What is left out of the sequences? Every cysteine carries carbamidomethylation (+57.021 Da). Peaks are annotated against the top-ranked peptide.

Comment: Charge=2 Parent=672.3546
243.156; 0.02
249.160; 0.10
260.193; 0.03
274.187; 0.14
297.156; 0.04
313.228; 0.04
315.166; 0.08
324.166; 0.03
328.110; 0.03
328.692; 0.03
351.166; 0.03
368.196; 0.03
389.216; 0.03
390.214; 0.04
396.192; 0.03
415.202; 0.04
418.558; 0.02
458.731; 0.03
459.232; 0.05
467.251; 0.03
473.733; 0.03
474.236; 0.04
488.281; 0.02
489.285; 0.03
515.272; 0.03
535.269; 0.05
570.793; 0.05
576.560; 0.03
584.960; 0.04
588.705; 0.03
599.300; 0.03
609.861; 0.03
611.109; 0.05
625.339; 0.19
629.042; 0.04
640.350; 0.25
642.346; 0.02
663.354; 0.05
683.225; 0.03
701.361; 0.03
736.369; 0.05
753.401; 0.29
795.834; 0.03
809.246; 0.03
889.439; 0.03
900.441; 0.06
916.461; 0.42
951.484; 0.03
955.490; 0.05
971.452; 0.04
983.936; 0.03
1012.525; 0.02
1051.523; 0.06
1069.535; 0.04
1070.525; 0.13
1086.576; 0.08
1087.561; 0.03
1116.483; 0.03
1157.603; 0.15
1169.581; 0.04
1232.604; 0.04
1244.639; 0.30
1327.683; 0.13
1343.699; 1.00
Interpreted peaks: 274.19 -> y2; 389.22 -> y3; 488.28 -> y4; 625.34 -> y5; 753.40 -> y6; 916.46 -> y7; 458.73 -> y7++; 515.27 -> y8++; 1086.58 -> y9; 1157.60 -> y10; 1244.64 -> y11; 315.17 -> b4; 955.49 -> b9; 1070.53 -> b10; 1169.58 -> b11; 736.37 -> y6-NH3; 368.20 -> y6-H2O++; 1012.53 -> y8-NH3; 1069.54 -> y9-NH3; 535.27 -> y9-NH3++; 570.79 -> y10-NH3++; 297.16 -> b4-H2O; 701.36 -> b7-H2O; 663.35 -> precursor-H2O++; 1343.70 -> precursor
Proposed peptide: VSAGIYQHVDVR
How sure: almost certain, 99%
Lower-ranked matches: none
PTMs: none; Molecular formula: C59H94N18O18; Calculated mass: 1342.6993 Da; Matched intensity: 67%; Backbone bonds with an ion: 11 of 11; Observed mass: 1342.695 Da; Order not fixed by the main ion series: none

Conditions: Species sampled: Mus musculus. Experimental condition: treatment: proximity-dependent biotinylation of Lima1 interactors; extract: anti-biotin antibody enrichment of biotinylated peptides. Enzyme: trypsin. The mass spectrometer was timsTOF Pro. Multiply charged fragments may be listed at their singly charged m/z, since the data were charge-deconvoluted.